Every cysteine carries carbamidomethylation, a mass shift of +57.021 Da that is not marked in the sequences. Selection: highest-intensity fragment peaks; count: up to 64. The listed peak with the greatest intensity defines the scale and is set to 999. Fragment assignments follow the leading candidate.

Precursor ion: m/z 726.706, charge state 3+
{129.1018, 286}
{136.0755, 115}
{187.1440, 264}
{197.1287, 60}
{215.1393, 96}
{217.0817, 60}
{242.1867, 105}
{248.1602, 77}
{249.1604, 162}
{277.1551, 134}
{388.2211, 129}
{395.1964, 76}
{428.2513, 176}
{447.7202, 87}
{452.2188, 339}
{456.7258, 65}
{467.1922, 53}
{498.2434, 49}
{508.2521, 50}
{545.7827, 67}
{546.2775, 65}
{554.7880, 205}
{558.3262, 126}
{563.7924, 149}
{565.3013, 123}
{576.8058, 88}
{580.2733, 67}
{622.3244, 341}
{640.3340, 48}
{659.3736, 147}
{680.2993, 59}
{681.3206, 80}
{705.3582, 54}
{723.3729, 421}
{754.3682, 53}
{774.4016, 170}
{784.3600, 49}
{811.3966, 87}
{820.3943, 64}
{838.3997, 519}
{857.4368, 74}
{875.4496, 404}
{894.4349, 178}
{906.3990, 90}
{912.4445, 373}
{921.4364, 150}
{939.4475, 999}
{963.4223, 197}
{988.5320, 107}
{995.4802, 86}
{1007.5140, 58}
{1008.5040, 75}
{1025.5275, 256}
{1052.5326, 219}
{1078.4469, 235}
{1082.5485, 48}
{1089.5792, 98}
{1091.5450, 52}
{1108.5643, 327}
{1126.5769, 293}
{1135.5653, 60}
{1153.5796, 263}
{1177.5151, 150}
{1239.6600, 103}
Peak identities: 248.1602 (y2); 395.1964 (y3); 452.2188 (y4); 565.3013 (y5); 622.3244 (y6); 723.3729 (y7); 838.3997 (y8); 939.4475 (y9); 1052.5326 (y10); 1153.5796 (y11); 242.1867 (b2); 428.2513 (b4); 640.3340 (b6); 754.3682 (b7); 811.3966 (b8); 912.4445 (b9); 456.7258 (b9^2); 1025.5275 (b10); 1126.5769 (b11); 563.7924 (b11^2); 1239.6600 (b12); 129.1018 (y1-H2O); 388.2211 (y4-CH4SO); 558.3262 (y6-CH4SO); 659.3736 (y7-CH4SO); 705.3582 (y7-H2O); 774.4016 (y8-CH4SO); 820.3943 (y8-H2O); 875.4496 (y9-CH4SO); 921.4364 (y9-H2O); 988.5320 (y10-CH4SO); 1089.5792 (y11-CH4SO); 1135.5653 (y11-H2O); 894.4349 (b9-H2O); 447.7202 (b9-H2O^2); 1007.5140 (b10-H2O); 1008.5040 (b10-NH3); 1108.5643 (b11-H2O); 554.7880 (b11-H2O^2); 187.1440 (int TI-CO); 197.1287 (int TI-H2O); 215.1393 (int TI); 217.0817 (int TD)
Match: IKADPDNGTITITDTGIGM(+15.99)TK - 0.99
Modifications: oxidation on M19; Cleavages seen: 16 of 20; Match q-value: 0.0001; Taxon: Pisum sativum; Observed mass: 2177.096 Da; Residues whose order the peaks leave open: I1-K2, A3-D4, P5-D6, T20-K21

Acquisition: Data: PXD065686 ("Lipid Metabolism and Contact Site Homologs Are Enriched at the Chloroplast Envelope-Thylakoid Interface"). Sample: Lathyrus oleraceus. Sample details: material: chloroplast membrane fraction; extract: sucrose gradient membrane fraction, in-gel tryptic digest. The protease here was trypsin. Instrument: Orbitrap Eclipse.